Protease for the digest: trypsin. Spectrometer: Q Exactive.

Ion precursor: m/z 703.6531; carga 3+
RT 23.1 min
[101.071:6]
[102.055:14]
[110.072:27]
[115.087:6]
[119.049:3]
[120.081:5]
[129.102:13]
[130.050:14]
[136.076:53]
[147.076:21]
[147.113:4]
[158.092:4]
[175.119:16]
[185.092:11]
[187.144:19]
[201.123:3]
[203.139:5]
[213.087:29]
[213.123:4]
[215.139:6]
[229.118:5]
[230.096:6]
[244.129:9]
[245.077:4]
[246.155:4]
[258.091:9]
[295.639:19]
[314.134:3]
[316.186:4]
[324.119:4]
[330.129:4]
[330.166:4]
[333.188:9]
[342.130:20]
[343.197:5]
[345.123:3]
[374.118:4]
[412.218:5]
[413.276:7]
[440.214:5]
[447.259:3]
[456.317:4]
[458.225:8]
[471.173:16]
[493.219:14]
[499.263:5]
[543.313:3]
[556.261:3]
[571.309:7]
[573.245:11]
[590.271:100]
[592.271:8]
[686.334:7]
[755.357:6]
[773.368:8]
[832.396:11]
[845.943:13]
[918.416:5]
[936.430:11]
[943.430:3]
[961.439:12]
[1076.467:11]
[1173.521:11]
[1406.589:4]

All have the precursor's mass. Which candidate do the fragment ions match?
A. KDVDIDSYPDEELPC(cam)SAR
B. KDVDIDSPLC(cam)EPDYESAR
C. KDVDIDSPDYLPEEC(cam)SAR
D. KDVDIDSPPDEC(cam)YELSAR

Candidate A: KDVDIDSYPDEELPC(cam)SAR.

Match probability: 0.99
Explained peaks:
175.12 → y1
246.16 → y2
333.19 → y3
493.22 → y4
590.27 → y5
295.64 → y5^2
832.40 → y7
961.44 → y8
1076.47 → y9
1173.52 → y10
244.13 → b2
343.20 → b3
458.23 → b4
571.31 → b5
686.33 → b6
773.37 → b7
936.43 → b8
1406.59 → b12
158.09 → y1-17
573.25 → y5-17
943.43 → y8-18
440.21 → b4-18
755.36 → b7-18
918.42 → b8-18
543.31 → a5
185.09 → PD-28 internal
201.12 → DI-28 internal
213.09 → PD internal
229.12 → DI internal
230.10 → PC(cam)-28 internal
245.08 → DE internal
258.09 → PC(cam) internal
324.12 → PDE-18 internal
330.13 → DVD internal
342.13 → PDE internal
345.12 → PC(cam)S internal
374.12 → DEE internal
471.17 → PDEE internal
102.06 → imm. E
136.08 → imm. Y